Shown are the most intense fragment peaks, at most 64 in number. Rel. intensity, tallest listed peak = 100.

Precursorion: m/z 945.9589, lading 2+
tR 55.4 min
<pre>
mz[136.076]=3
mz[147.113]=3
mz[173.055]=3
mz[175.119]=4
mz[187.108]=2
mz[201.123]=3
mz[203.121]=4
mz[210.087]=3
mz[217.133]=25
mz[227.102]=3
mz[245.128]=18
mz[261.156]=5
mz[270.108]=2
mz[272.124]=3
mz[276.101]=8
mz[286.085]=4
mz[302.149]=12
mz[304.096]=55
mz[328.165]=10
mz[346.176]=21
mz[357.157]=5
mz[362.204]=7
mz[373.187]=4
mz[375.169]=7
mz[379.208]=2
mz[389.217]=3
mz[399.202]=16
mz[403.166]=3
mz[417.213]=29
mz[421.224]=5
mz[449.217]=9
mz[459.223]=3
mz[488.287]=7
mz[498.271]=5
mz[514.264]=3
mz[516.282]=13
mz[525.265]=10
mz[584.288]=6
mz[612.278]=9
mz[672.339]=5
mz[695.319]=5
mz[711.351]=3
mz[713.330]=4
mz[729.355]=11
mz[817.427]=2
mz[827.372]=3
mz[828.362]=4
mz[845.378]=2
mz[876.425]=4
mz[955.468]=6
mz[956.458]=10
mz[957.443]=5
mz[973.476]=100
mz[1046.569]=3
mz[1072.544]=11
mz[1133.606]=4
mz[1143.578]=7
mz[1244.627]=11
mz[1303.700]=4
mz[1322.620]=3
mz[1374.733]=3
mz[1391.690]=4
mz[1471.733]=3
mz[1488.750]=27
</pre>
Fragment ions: {"y1": 147.11, "y2": 261.16, "y3": 362.20, "y4": 525.27, "y5": 672.34, "y6": 729.36, "y7": 876.43, "y8": 973.48, "y9": 1072.54, "y10": 1143.58, "y11": 1244.63, "y12": 1391.69, "y13": 1488.75, "b2": 173.06, "b3": 304.10, "b4": 403.17, "y6-H2O": 711.35, "y8-H2O": 955.47, "y8-NH3": 956.46, "y13-NH3": 1471.73, "b3-H2O": 286.09, "a3": 276.10, "a4": 375.17, "internal PF-CO": 217.13, "internal PF": 245.13, "internal PFG": 302.15, "internal PFT-H2O": 328.17, "internal PFT": 346.18, "internal PFTA": 417.21, "internal PFGF": 449.22, "internal PFTAV": 516.28, "internal PFGFY": 612.28, "internal PFGFYT": 713.33, "Y immonium": 136.08}
Interpretation: GDMVPFTAVPFGFYTNK (0.99)
Modified residues: none
Molecular formula: C90H127N19O24S
Error: +0.5 ppm
Intensity explained: 79%
Backbone bonds with an ion: 15 of 16
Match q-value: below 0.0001

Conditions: Proteins were subjected to digestion with trypsin. Mass spectrometer: Q Exactive.